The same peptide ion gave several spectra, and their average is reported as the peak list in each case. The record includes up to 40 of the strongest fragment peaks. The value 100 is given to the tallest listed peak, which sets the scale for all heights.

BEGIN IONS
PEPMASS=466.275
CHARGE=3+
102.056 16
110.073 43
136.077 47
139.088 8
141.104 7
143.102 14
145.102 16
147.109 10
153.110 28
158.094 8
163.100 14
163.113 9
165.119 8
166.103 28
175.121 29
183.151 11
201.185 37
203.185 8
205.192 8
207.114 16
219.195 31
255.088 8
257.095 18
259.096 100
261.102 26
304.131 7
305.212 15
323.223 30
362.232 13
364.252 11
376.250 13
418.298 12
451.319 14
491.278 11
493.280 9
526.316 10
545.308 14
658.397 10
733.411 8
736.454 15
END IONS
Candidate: (+304.21)-AYSLLEQLR (confidence 0.99)
Modified residues: an iTRAQ 8-plex tag on the N-terminus | Theoretical neutral mass: 1395.8029 Da | Matched intensity: 21% | Bond coverage: 4 of 8 | Source protein: Cytochrome bd-I ubiquinol oxidase subunit 1 (cydA, P0ABJ9) | Order not shown by the fragments: Y2-L4, E6-L8
Fragment annotation:
136.077: immonium Y
175.121: y1
102.056: immonium E
305.212: intact tag
545.308: y4
376.250: b1
658.397: y5
158.094: y1-NH3

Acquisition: organism=Escherichia coli. Precursors were fragmented using HCD.